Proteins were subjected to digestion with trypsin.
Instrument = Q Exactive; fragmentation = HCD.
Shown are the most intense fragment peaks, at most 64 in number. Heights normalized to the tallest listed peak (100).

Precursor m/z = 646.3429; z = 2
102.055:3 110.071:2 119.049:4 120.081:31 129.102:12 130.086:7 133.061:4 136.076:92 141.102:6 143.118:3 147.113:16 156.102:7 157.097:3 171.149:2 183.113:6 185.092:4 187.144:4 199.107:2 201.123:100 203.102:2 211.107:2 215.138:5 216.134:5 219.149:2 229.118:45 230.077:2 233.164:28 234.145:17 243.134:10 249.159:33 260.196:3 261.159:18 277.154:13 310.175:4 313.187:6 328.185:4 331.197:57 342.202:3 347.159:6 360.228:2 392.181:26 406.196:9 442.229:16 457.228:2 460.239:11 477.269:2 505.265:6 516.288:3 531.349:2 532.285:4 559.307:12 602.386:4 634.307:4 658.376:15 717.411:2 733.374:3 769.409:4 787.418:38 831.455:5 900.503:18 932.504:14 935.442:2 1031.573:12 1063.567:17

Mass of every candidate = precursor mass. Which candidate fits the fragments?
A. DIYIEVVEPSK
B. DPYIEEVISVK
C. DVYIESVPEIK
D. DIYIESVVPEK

The answer is DIYIEVVEPSK, option A.

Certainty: 0.99
Peak labels: Imm-E (102.055); y1-H2O (129.102); y1-NH3 (130.086); Imm-Y (136.076); y1 (147.113); internal PS-CO (157.097); internal PS (185.092); a2 (201.123); b2-H2O (211.107); internal IE-CO (215.138); y2-H2O (216.134); b2 (229.118); y2 (234.145); internal IE (243.134); internal IY-CO (249.159); internal IY (277.154); internal EVV-H2O (310.175); y3-H2O (313.187); internal EVV (328.185); y3 (331.197); internal IEV (342.202); b3 (392.181); internal YIE (406.196); y4-H2O (442.229); internal EVVE (457.228); y4 (460.239); a4 (477.269); b4 (505.265); y9²⁺ (532.285); y5 (559.307); b5 (634.307); y6 (658.376); b6 (733.374); y7-H2O (769.409); y7 (787.418); y8 (900.503); y9 (1063.567)
Further peaks fit a co-eluting peptide: LFVTNDAGTILK (2+), giving y2 (260.196); b2 (261.159); b3 (360.228); y5 (531.349); y6 (602.386); y7 (717.411); y8 (831.455); y9 (932.504); y10 (1031.573)